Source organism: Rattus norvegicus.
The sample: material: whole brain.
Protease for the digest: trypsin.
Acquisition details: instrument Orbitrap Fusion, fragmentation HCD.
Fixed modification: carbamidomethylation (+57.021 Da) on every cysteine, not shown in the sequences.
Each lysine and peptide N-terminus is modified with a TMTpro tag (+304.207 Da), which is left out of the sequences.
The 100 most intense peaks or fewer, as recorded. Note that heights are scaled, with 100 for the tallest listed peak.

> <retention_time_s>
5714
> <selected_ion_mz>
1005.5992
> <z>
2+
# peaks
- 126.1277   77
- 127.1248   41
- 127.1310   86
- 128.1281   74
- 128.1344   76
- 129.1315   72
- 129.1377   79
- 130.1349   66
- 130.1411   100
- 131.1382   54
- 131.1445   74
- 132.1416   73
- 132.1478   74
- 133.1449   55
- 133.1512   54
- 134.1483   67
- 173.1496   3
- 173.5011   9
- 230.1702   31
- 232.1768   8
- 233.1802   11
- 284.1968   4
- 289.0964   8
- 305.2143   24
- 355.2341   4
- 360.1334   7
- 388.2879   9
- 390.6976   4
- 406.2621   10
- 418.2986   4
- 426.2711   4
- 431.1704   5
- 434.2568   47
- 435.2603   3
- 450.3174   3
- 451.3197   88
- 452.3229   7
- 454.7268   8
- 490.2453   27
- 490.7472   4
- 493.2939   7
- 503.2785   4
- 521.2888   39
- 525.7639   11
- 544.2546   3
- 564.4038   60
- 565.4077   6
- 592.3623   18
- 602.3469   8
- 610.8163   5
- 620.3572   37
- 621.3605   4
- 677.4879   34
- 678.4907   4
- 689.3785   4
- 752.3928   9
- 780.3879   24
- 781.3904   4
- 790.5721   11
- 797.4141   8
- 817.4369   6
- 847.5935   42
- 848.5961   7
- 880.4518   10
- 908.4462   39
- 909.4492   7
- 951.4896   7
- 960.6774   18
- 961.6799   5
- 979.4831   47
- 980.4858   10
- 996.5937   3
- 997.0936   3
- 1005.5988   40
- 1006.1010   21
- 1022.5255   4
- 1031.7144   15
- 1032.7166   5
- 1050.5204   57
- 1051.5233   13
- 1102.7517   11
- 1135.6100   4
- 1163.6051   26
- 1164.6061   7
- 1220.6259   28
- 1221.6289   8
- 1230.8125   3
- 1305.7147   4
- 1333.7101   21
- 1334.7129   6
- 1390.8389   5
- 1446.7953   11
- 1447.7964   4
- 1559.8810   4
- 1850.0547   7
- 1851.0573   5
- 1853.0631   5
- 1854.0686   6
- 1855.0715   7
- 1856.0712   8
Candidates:
- ESVCQAALGLILK (confidence 0.99)
Intensity explained: 91%
Backbone bonds with an ion: 12 of 12
Organism: Rattus norvegicus
Neutral mass: 2009.184 Da
Ion assignments:
| m/z | ion |
|---|---|
| 451.3197 | y1+ |
| 564.4038 | y2+ |
| 677.4879 | y3+ |
| 790.5721 | y4+ |
| 847.5935 | y5+ |
| 960.6774 | y6+ |
| 1031.7144 | y7+ |
| 1102.7517 | y8+ |
| 1230.8125 | y9+ |
| 1390.8389 | y10+ |
| 434.2568 | b1+ |
| 521.2888 | b2+ |
| 620.3572 | b3+ |
| 780.3879 | b4+ |
| 908.4462 | b5+ |
| 979.4831 | b6+ |
| 1050.5204 | b7+ |
| 1163.6051 | b8+ |
| 1220.6259 | b9+ |
| 1333.7101 | b10+ |
| 1446.7953 | b11+ |
| 1559.8810 | b12+ |
| 503.2785 | b2-H2O+ |
| 602.3469 | b3-H2O+ |
| 406.2621 | a1+ |
| 493.2939 | a2+ |
| 592.3623 | a3+ |
| 752.3928 | a4+ |
| 880.4518 | a5+ |
| 951.4896 | a6+ |
| 1022.5255 | a7+ |
| 1135.6100 | a8+ |
| 1305.7147 | a10+ |
| 996.5937 | p-H2O++ |
| 1005.5988 | p++ |
| 284.1968 | internal LGL |
| 289.0964 | internal CQ |
| 355.2341 | internal ALGL |
| 360.1334 | internal CQA |
| 431.1704 | internal CQAA |
| 305.2143 | tag ion |
| 126.1277 | reporter |
| 127.1248 | reporter |
| 127.1310 | reporter |
| 128.1281 | reporter |
| 128.1344 | reporter |
| 129.1315 | reporter |
| 129.1377 | reporter |
| 130.1349 | reporter |
| 130.1411 | reporter |
| 131.1382 | reporter |
| 131.1445 | reporter |
| 132.1416 | reporter |
| 132.1478 | reporter |
| 133.1449 | reporter |
| 133.1512 | reporter |
| 134.1483 | reporter |
| 435.2603 | b1+ M+1 |
| 452.3229 | y1+ M+1 |
| 565.4077 | y2+ M+1 |
| 621.3605 | b3+ M+1 |
| 678.4907 | y3+ M+1 |
| 781.3904 | b4+ M+1 |
| 848.5961 | y5+ M+1 |
| 909.4492 | b5+ M+1 |
| 961.6799 | y6+ M+1 |
| 980.4858 | b6+ M+1 |
| 997.0936 | p-H2O++ M+1 |
| 1006.1010 | p++ M+1 |
| 1032.7166 | y7+ M+1 |
| 1051.5233 | b7+ M+1 |
| 1164.6061 | b8+ M+1 |
| 1221.6289 | b9+ M+1 |
| 1334.7129 | b10+ M+1 |
| 1447.7964 | b11+ M+1 |